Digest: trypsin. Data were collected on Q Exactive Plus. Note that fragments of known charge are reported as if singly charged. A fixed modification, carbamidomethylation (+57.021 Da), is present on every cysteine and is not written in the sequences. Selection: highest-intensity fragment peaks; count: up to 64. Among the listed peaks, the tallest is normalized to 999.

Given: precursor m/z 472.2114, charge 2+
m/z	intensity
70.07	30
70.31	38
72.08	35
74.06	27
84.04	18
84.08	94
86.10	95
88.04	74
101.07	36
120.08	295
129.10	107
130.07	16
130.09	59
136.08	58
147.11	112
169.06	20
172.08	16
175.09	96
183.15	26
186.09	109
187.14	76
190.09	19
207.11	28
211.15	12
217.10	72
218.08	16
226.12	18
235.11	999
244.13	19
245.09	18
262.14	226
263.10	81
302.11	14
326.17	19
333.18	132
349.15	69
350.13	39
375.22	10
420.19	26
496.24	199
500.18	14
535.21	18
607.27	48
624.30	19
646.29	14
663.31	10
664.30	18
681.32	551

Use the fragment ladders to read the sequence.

For the precursor at m/z 472.2114 in charge state 2+, the neutral mass is 942.408 Da.

y ladder from the C-terminus, baseline water + proton = 19.018:
y1 147.11: +128.09 = K
y2 262.14: +115.03 = D
y3 333.18: +71.04 = A
y4 496.24: +163.06 = Y
y5 624.30: +128.06 = Q
y6 681.32: +57.02 = G
Last y ion to whole peptide (MH+): 262.10 = a gap that fits D + F, or M + M (order open)

That gives [262.10 Da]GQYADK; these steps do not settle the rest.

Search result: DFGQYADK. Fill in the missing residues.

262.10: DF, 262.095 by calculation
Peptide mass: 942.408 Da (calculated).

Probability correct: 99%
Assigned peaks:
- 84.04: imm Q-NH3
- 84.08: imm K-NH3
- 88.04: a1+
- 101.07: imm Q
- 120.08: imm F
- 129.10: y1-H2O+
- 130.09: y1-NH3+
- 136.08: imm Y
- 147.11: y1+
- 186.09: internal GQ
- 235.11: a2+
- 244.13: y2-H2O+
- 245.09: b2-H2O+
- 262.14: y2+
- 263.10: b2+
- 302.11: b3-H2O+
- 333.18: y3+
- 349.15: internal GQY
- 420.19: internal GQYA
- 496.24: y4+
- 607.27: y5-NH3+
- 624.30: y5+
- 663.31: y6-H2O+
- 664.30: y6-NH3+
- 681.32: y6+